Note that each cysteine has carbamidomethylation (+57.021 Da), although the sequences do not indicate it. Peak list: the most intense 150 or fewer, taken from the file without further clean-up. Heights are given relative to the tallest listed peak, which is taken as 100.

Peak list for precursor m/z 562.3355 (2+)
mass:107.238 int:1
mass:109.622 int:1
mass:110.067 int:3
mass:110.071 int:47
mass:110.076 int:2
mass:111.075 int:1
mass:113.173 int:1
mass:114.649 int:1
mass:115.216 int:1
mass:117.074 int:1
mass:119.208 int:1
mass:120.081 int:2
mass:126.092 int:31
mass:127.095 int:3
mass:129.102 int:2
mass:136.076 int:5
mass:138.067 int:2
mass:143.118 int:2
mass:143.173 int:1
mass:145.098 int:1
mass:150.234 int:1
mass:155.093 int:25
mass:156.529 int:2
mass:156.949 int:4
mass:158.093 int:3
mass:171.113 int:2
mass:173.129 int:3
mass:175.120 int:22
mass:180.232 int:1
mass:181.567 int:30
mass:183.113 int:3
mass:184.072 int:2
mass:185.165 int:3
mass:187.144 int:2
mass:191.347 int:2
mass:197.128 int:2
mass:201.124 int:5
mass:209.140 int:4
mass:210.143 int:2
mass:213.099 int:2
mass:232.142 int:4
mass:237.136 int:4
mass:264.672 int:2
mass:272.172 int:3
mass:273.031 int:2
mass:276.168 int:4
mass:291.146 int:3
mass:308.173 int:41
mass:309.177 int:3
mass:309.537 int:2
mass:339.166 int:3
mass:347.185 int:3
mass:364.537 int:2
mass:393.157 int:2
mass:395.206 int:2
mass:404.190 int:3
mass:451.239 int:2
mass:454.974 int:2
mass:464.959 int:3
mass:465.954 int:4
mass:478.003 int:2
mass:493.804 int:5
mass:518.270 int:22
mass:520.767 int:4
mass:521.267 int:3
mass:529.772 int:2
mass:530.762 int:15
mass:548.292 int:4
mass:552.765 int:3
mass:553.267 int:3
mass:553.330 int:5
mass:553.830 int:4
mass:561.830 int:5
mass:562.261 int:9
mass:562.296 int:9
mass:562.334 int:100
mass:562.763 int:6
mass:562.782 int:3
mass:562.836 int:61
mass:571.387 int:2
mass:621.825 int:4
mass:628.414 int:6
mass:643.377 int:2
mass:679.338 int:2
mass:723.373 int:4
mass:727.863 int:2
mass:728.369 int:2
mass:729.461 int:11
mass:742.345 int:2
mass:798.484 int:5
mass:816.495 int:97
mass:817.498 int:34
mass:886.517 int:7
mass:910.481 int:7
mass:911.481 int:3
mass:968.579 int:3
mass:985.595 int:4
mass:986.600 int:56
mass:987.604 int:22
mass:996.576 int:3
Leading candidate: HK(+42.01)STGK(+42.01)LLR 0.90
Modified residues: acetylation on K2 and acetylation on K6
Elemental formula: C49H86N16O14
Calculated monoisotopic mass: 1122.6509 Da
Mass error: +4.9 ppm
Intensity explained: 66%
Bond coverage: 7 of 8
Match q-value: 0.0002
Protein match: Probable dolichyl-phosphate-mannose--protein mannosyltransferase 7 (PMT7, Q06644)
Measured neutral mass: 1122.656 Da
Peak identities: 175.120 is y1 +R; 571.387 is y4 +K(+42.01)LL; 628.414 is y5 +G; 729.461 is y6 +T; 816.495 is y7 +S; 986.600 is y8 +K(+42.01); 493.804 is y8^2; 308.173 is b2 +HK(+42.01); 395.206 is b3 +S; 553.267 is b5 +TG; 723.373 is b6 +K(+42.01); 158.093 is y1-NH3; 798.484 is y7-H2O; 968.579 is y8-H2O; 291.146 is b2-NH3; 553.330 is precursor-H2O^2; 562.334 is precursor^2; 110.071 is imm(H); 126.092 is imm(K(ac)-NH3); 143.118 is imm(K(ac)); 111.075 is imm(H) M+1; 127.095 is imm(K(ac)-NH3) M+1; 309.177 is b2 M+1; 553.830 is precursor-H2O^2 M+1; 562.836 is precursor^2 M+1; 817.498 is y7 M+1; 987.604 is y8 M+1

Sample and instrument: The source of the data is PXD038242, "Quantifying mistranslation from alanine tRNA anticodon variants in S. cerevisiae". The sample originates from Saccharomyces cerevisiae. Conditions of this sample: material: cells; medium: medium lacking leucine and uracil. The protease used was trypsin. Instrument: Orbitrap Eclipse; fragmentation: HCD.